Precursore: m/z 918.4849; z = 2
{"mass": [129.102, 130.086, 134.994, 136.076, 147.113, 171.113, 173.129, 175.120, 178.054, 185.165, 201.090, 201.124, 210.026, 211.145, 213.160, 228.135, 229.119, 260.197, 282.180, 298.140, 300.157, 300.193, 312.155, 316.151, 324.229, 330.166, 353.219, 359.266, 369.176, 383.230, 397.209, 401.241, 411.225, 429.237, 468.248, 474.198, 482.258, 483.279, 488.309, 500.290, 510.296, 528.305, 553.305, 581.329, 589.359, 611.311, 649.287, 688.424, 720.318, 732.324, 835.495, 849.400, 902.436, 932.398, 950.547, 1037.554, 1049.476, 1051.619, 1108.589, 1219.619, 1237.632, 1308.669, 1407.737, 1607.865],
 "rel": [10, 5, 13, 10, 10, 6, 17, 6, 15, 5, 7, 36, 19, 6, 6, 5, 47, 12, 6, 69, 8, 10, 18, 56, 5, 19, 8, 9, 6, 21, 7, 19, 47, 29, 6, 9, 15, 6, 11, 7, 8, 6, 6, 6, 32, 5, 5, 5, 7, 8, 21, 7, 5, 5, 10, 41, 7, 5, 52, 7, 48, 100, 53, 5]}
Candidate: VESIVAEASDFVTEVLK
Confidence: 0.99
Lower-ranked matches: none found
Modifications: none; Theoretical neutral mass: 1834.9564 Da; Mass error: -0.6 ppm; Intensity explained: 76%; Backbone bonds with an ion: 14 of 16; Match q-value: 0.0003; Protein match: Protein SCP160 (SCP160, P06105); Protein's organism: Saccharomyces cerevisiae; Measured neutral mass: 1834.955 Da; Order taken from the database: V1-E2, S9-D10
Fragment ions: 147.113 = y1+ +K | 260.197 = y2+ +L | 359.266 = y3+ +V | 488.309 = y4+ +E | 589.359 = y5+ +T | 688.424 = y6+ +V | 835.495 = y7+ +F | 1037.554 = y9+ +SD | 1108.589 = y10+ +A | 1237.632 = y11+ +E | 1308.669 = y12+ +A | 1407.737 = y13+ +V | 1607.865 = y15+ +SI | 229.119 = b2+ +VE | 316.151 = b3+ +S | 429.237 = b4+ +I | 528.305 = b5+ +V | 129.102 = y1-H2O+ | 130.086 = y1-NH3+ | 1219.619 = y11-H2O+ | 298.140 = b3-H2O+ | 411.225 = b4-H2O+ | 510.296 = b5-H2O+ | 581.329 = b6-H2O+ | 201.124 = a2+ | 401.241 = a4+ | 171.113 = internal-VA | 185.165 = internal-IV-CO | 213.160 = internal-IV | 282.180 = internal-SIV-H2O | 300.157 = internal-VAE | 300.193 = internal-SIV | 312.155 = internal-ESI-H2O | 330.166 = internal-ESI

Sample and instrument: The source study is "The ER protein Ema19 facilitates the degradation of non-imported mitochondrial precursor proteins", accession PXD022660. Species listed for the study: Chlamydomonas reinhardtii and Saccharomyces cerevisiae. Conditions of this sample: material: cell lysate; medium: full medium with 2% glucose; extract: GFP-Trap co-immunoprecipitation, on-bead tryptic digest. The peptides result from digestion with trypsin. Which instrument? Q Exactive HF. The peak lists were processed by MaxQuant, which moves fragments of known charge to their 1+ m/z.